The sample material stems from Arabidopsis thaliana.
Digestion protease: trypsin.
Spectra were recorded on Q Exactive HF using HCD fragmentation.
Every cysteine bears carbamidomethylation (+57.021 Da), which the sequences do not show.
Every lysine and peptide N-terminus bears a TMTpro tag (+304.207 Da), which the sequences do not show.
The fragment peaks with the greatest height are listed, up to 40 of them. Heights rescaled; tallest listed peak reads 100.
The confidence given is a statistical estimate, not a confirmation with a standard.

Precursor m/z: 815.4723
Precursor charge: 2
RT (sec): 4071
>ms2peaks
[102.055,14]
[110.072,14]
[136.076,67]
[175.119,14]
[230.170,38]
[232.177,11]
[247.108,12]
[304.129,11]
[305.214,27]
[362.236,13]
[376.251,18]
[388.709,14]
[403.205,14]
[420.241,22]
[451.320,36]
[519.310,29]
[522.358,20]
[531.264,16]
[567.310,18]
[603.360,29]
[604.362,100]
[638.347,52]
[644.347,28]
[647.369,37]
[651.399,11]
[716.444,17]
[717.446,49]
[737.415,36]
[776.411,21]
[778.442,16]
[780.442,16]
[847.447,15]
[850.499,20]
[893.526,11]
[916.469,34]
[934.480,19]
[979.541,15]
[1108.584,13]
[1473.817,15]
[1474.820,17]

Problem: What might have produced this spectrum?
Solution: GFEVIEEAK
Estimated confidence: secure, 99%

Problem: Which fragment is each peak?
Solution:
638.347,b3
737.415,b4
451.320,y1
305.214,cleaved tag
850.499,b5
522.358,y2
780.442,y4
979.541,b6
102.055,imm(E)
1108.584,b7
362.236,b1
893.526,y5
651.399,y3

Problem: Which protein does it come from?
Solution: Peroxidase 69 (PER69, Q96511), residues 107 to 115 (not unique: other genes encoding it, 1).

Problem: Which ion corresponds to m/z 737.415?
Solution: m/z 737.415 is due to b4, that is, the first 4 residues (GFEV), charge 1+.

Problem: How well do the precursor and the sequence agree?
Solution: m/z calculated: 815.4708. Resulting error: +1.8 ppm.

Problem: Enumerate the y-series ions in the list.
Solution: y1, y2, y3, y4 and y5.